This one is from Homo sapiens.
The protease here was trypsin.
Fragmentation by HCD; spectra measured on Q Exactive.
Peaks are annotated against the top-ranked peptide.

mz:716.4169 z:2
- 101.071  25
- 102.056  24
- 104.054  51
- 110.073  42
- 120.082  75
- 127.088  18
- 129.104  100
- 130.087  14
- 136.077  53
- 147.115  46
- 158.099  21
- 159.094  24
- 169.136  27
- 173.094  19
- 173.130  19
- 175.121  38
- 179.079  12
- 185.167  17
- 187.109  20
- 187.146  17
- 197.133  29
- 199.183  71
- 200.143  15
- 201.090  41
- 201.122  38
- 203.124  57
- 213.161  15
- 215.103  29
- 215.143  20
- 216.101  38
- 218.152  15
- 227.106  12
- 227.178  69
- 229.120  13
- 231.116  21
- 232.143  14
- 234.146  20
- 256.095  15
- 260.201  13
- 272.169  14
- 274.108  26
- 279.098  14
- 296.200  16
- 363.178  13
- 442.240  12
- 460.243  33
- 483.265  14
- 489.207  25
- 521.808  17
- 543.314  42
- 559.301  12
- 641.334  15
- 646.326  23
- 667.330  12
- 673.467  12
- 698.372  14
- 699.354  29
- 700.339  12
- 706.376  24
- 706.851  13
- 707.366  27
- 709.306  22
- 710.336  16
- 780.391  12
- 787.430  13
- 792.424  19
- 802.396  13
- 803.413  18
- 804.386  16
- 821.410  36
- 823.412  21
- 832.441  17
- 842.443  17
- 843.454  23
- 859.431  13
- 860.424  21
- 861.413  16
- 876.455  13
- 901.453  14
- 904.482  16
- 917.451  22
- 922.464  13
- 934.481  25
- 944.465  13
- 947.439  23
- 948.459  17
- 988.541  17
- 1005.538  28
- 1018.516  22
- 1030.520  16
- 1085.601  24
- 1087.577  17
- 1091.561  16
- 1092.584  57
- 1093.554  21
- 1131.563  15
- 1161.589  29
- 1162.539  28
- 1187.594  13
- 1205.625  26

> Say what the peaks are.
147.115	y1
234.146	y2
706.376	y7
821.410	y8
934.481	y9
1005.538	y10
1205.625	y12
227.178	b2
129.104	y1-H2O
130.087	y1-NH3
804.386	y8-NH3
917.451	y9-NH3
199.183	a2

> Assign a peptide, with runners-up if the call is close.
LLLSAIDSVNATSK [confident, 99%]